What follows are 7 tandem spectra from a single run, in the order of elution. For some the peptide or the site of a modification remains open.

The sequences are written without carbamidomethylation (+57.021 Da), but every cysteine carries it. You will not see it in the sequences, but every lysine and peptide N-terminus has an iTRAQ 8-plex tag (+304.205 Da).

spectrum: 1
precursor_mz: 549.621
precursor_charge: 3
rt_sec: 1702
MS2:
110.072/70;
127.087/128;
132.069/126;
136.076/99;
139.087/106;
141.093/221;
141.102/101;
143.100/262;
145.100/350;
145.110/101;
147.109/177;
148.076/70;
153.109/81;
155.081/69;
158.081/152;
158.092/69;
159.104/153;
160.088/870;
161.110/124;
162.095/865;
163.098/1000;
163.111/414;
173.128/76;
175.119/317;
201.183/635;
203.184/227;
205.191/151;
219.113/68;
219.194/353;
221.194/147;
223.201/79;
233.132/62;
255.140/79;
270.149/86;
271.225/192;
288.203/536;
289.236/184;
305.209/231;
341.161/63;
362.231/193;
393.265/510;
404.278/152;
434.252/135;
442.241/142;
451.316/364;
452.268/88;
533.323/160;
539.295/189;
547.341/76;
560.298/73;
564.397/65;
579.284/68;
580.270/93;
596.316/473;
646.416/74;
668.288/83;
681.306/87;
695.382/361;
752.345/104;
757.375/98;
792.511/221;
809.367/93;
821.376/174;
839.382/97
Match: GM[Oxidation]DGASIVGPP[Oxidation]GPR 70%
Peak labels: 175.12 [y1]; 442.24 [y4]; 539.30 [y5]; 270.15 [y5(2+)]; 596.32 [y6]; 695.38 [y7]; 362.23 [b1]; 681.31 [b4]; 752.35 [b5]; 839.38 [b6]; 158.09 [y1-NH3]; 255.14 [y2-NH3]; 579.28 [y6-NH3]; 560.30 [b3-CH4SO]; 821.38 [b6-H2O]

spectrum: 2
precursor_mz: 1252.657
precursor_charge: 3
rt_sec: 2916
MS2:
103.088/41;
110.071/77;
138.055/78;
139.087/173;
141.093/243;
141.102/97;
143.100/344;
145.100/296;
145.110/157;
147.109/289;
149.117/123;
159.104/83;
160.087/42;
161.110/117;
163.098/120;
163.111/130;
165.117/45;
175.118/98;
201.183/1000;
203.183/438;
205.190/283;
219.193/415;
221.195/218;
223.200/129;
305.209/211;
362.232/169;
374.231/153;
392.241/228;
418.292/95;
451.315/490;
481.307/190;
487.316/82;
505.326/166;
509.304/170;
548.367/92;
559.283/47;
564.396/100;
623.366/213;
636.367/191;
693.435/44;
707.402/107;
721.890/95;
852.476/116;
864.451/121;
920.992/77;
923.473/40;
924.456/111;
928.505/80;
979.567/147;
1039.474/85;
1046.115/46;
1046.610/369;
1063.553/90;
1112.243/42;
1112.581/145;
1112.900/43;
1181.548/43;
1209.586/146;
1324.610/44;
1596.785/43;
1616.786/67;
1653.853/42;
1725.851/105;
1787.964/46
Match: SLMASEEEYSTKEDKYEEEIK at M+1 90%
Matched intensity: 18% | Cleavages seen: 9 of 20
Peak labels: 451.32 [y1]; 564.40 [y2]; 693.44 [y3]; 392.24 [b1]; 505.33 [b2]; 636.37 [b3]; 707.40 [b4]; 923.47 [b6]; 1181.55 [b8]; 1616.79 [y19-H2O(2+)]; 487.32 [b2-H2O]; 305.21 [cleaved tag]

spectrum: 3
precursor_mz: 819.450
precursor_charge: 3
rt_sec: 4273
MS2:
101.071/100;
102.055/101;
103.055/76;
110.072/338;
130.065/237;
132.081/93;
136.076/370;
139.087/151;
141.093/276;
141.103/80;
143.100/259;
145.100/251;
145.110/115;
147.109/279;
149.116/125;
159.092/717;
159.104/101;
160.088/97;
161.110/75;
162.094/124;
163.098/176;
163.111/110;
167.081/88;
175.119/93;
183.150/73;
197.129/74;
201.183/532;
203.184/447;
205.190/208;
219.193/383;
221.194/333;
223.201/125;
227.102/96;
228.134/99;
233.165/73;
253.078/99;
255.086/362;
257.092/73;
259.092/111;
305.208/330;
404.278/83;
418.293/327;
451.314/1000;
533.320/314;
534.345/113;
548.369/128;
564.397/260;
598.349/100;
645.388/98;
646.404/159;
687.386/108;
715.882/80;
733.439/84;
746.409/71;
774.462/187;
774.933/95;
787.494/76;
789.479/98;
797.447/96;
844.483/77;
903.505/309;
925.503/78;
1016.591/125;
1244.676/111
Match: LDLQEINNWVQAQM[Oxidation]K at M+2 99%
Matched intensity: 31% | Cleavages seen: 11 of 14
Peak labels: 451.31 [y1]; 598.35 [y2]; 797.45 [y4]; 925.50 [y5]; 418.29 [b1]; 533.32 [b2]; 646.40 [b3]; 774.46 [b4]; 903.51 [b5]; 1016.59 [b6]; 1244.68 [b8]; 101.07 [immonium Q]; 102.06 [immonium E]; 159.09 [immonium W]

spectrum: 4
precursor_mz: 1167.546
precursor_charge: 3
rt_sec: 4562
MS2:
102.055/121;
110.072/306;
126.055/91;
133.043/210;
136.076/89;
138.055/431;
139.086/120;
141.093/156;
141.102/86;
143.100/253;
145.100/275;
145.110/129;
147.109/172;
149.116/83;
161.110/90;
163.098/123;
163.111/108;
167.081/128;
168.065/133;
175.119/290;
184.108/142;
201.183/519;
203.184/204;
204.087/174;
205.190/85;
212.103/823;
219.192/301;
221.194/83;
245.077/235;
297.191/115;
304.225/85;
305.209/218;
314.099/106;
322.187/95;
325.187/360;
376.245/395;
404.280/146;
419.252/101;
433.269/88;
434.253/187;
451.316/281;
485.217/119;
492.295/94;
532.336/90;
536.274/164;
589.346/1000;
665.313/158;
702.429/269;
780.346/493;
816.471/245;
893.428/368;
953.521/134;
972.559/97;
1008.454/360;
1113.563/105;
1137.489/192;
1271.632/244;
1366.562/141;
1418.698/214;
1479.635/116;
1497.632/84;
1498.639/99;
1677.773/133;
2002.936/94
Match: ACEDIDECSLPNICVFGTCHNLPGLFR at M+2 95%; alternatively ACEDIDECSLPN[Deamidated]ICVFGTCHNLPGLFR at M+1 5%
The 1 Da shift has two readings: isotope or deamidation.
Matched intensity: 60% | Cleavages seen: 19 of 26
Peak labels, taking the likeliest candidate: 175.12 [y1]; 322.19 [y2]; 492.30 [y4]; 589.35 [y5]; 702.43 [y6]; 816.47 [y7]; 953.52 [y8]; 1113.56 [y9]; 1271.63 [y11]; 1418.70 [y12]; 1677.77 [y14]; 376.25 [b1]; 536.27 [b2]; 665.31 [b3]; 780.35 [b4]; 893.43 [b5]; 1008.45 [b6]; 1137.49 [b7]; 1497.63 [b10]; 1366.56 [b9-H2O]; 1479.64 [b10-H2O]; 184.11 [internal-PN-CO]; 212.10 [internal-PN]; 245.08 [internal-ED]; 325.19 [internal-LPN]; 485.22 [internal-PNIC]; 102.06 [immonium E]; 110.07 [immonium H]; 133.04 [immonium C(cam)]; 305.21 [cleaved tag]; 1498.64 [b10 13C]

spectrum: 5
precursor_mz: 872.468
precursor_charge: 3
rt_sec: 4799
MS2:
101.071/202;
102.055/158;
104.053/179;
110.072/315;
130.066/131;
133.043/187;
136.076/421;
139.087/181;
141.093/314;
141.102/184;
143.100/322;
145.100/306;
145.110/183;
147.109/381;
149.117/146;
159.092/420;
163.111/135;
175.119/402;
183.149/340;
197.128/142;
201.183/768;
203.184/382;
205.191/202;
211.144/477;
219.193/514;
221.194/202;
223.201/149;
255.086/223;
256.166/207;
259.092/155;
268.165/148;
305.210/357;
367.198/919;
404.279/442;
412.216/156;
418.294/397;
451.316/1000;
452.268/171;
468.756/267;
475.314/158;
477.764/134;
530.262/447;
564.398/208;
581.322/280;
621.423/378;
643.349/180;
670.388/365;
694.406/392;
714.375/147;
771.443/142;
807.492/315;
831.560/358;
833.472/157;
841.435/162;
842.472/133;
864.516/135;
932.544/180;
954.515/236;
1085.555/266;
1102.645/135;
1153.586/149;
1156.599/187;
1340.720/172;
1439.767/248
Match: FELLGCELN[Deamidated]GCANPLGLK at M+1 60%; alternatively FELLGCELNGCANPLGLK at M+2 20%; alternatively FELLGCELNGCAN[Deamidated]PLGLK at M+1 10%
The 1 Da shift has two readings: isotope or deamidation.
Peak labels, taking the likeliest candidate: 451.32 [y1]; 564.40 [y2]; 621.42 [y3]; 831.56 [y5]; 581.32 [b2]; 694.41 [b3]; 807.49 [b4]; 864.52 [b5]; 1153.59 [b7]; 102.06 [immonium E]; 133.04 [immonium C(cam)]; 305.21 [cleaved tag]

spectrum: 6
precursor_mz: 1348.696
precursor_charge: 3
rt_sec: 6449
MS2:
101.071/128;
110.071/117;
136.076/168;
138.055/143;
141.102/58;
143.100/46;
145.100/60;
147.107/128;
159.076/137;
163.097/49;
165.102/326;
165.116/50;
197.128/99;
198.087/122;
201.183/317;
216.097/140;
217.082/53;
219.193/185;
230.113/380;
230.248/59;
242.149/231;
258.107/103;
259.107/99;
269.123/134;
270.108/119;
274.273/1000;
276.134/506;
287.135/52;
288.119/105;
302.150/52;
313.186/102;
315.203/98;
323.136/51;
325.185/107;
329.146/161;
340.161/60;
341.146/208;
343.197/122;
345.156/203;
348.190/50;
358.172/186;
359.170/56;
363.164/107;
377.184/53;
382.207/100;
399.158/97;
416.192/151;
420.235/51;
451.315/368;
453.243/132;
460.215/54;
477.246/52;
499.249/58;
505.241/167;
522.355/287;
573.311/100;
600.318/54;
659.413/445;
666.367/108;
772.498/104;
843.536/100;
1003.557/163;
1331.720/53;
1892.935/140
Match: QSSAVMALQEAREAYLVGLFEDTNLCAIHAK 60%
Peak labels: 451.32 [y1]; 522.36 [y2]; 659.41 [y3]; 772.50 [y4]; 843.54 [y5]; 1003.56 [y6]; 1331.72 [y9]; 666.37 [y9(2+)]; 302.15 [internal-AVM]; 313.19 [internal-ALQ]; 329.15 [internal-QEA]; 345.16 [internal-LCA]; 348.19 [internal-AYL]; 101.07 [immonium Q]; 110.07 [immonium H]; 136.08 [immonium Y]

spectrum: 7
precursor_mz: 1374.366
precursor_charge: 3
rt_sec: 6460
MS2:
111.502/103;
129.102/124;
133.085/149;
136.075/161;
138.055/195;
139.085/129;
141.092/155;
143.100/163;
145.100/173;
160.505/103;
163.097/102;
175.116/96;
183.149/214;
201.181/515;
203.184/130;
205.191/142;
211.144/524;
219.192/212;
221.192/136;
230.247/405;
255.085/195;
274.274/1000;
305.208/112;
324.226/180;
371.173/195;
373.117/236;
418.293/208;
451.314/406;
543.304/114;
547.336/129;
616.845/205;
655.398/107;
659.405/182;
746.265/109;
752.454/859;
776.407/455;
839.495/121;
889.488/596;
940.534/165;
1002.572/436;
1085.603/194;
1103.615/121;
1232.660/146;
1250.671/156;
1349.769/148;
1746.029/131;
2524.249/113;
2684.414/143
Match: IEDNLITFVCETATSSCPLIYLDGYTSPGFK at M+1 90%
Matched intensity: 52% | Cleavages seen: 13 of 30
Peak labels: 451.31 [y1]; 655.40 [y3]; 752.45 [y4]; 839.50 [y5]; 940.53 [y6]; 418.29 [b1]; 547.34 [b2]; 776.41 [b4]; 889.49 [b5]; 1002.57 [b6]; 1103.62 [b7]; 1250.67 [b8]; 1349.77 [b9]; 543.30 [y7-H2O(2+)]; 1085.60 [b7-H2O]; 1232.66 [b8-H2O]; 183.15 [internal-PL-CO]; 211.14 [internal-PL]; 324.23 [internal-PLI]; 371.17 [internal-CPL]; 136.08 [immonium Y]; 305.21 [cleaved tag]

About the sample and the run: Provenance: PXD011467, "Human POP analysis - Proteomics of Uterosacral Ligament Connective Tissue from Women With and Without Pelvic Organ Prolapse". Sample from Homo sapiens. Tissue ground in liquid nitrogen, extracted in SDS/DTT/Tris buffer at 95 °C with sonication, tryptic digestion, iTRAQ labelling, LC-MS/MS on a Q Exactive. Recorded for this sample: material: uterosacral ligament connective tissue. Proteolysis was carried out with trypsin. Tandem mass spectra were obtained on Q Exactive.